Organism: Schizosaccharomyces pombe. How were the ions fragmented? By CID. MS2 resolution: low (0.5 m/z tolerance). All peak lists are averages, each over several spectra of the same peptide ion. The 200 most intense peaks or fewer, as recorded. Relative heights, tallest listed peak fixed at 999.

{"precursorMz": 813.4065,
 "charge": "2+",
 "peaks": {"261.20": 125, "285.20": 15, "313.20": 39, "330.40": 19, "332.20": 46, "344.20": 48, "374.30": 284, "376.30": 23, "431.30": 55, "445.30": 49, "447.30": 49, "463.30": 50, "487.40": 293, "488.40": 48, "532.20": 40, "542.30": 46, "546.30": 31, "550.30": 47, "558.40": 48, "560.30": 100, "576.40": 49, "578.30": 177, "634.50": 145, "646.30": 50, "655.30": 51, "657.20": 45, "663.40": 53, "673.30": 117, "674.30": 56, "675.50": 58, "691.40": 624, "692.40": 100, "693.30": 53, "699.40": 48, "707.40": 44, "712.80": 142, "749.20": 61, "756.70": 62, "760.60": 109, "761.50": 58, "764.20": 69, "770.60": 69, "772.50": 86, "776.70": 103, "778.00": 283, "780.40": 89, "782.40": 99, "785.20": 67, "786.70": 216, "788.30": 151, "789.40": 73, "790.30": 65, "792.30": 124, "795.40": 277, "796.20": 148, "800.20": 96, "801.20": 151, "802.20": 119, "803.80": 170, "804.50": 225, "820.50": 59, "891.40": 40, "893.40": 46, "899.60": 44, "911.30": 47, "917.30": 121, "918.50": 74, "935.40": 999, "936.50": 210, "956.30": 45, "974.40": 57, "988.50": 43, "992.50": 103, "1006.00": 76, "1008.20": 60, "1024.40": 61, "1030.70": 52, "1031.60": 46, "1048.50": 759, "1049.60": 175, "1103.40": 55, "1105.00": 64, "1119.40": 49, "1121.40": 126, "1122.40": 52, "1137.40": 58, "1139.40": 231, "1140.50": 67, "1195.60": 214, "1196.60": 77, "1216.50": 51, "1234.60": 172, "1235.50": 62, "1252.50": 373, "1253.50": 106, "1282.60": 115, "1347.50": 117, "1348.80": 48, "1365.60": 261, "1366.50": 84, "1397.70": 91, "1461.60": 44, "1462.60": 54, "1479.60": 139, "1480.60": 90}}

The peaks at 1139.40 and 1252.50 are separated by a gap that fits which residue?
A residue mass of 113.08, that of leucine or isoleucine (L/I), matches the observed gap of 113.10.

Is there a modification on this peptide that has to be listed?
The answer is no.

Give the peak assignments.
261.20,y2
344.20,b3
374.30,y3
431.30,b4
487.40,y4
488.40,y4 M+1
550.30,a5
560.30,b5-H2O
578.30,b5
634.50,y5
663.40,a6
673.30,b6-H2O or y6-H2O
691.40,y6 or b6
699.40,y12++
788.30,b7-H2O
789.40,b7-H2O M+1
804.50,p-H2O++
820.50,y7
917.30,b8-H2O or y8-H2O
935.40,y8 or b8
974.40,b9-H2O
992.50,b9
1048.50,y9
1049.60,y9 M+1
1121.40,b10-H2O
1122.40,b10-H2O M+1
1139.40,b10
1140.50,b10 M+1
1195.60,y10
1196.60,y10 M+1
1234.60,b11-H2O
1235.50,b11-H2O M+1
1252.50,b11
1253.50,b11 M+1
1282.60,y11
1347.50,b12-H2O
1365.60,b12
1366.50,b12 M+1
1397.70,y12
1461.60,b13-H2O
1462.60,b13-NH3
1479.60,b13
1480.60,b13 M+1

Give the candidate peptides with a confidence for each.
LDDSFLDEGFILNK
Probability: 0.99

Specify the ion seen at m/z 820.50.
At m/z 820.50: y7, corresponding to the last 7 residues (EGFILNK), charge 1+.